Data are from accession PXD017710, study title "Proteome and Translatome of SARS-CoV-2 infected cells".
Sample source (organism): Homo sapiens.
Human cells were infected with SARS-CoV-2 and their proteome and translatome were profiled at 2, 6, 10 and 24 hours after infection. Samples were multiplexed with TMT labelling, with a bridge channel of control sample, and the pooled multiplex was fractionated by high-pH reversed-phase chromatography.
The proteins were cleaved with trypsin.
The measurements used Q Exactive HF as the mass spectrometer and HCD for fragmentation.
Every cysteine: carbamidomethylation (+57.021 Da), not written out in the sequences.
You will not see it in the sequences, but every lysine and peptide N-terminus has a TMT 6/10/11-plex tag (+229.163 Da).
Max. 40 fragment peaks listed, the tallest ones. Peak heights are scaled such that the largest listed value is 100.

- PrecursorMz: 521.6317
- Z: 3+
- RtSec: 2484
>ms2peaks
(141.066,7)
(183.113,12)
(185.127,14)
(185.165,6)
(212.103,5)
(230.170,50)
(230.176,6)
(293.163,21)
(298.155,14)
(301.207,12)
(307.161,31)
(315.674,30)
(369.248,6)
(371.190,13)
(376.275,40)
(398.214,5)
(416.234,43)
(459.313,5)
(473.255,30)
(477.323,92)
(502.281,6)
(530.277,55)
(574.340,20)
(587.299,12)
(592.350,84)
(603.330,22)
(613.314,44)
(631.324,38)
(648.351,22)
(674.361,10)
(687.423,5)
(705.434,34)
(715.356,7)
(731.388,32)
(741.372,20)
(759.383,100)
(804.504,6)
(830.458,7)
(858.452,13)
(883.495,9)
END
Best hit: ADGGTQVIDTK
Probability: 99%
Alternative assignments: n/a
Elemental formula: C61[13C]8H117N15[15N]2O23 | Calculated mass: 1561.8717 Da | Explained intensity: 77% | Cleavages seen: 10 of 10 | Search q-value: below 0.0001 | Protein: Dihydrolipoyl dehydrogenase, mitochondrial (DLD, P09622) | Position in protein: 167-177 | Taxon: Homo sapiens | Measured neutral mass: 1561.873 Da
Peak annotations: 230.170 [intact tag], 301.207 [b1], 376.275 [y1], 416.234 [b2], 459.313 [y2-H2O], 473.255 [b3], 477.323 [y2], 502.281 [a4], 530.277 [b4], 574.340 [y3-H2O], 592.350 [y3], 603.330 [a5], 613.314 [b5-H2O], 631.324 [b5], 687.423 [y4-H2O], 705.434 [y4], 731.388 [a6], 741.372 [b6-H2O], 759.383 [b6], 804.504 [y5], 830.458 [a7], 858.452 [b7]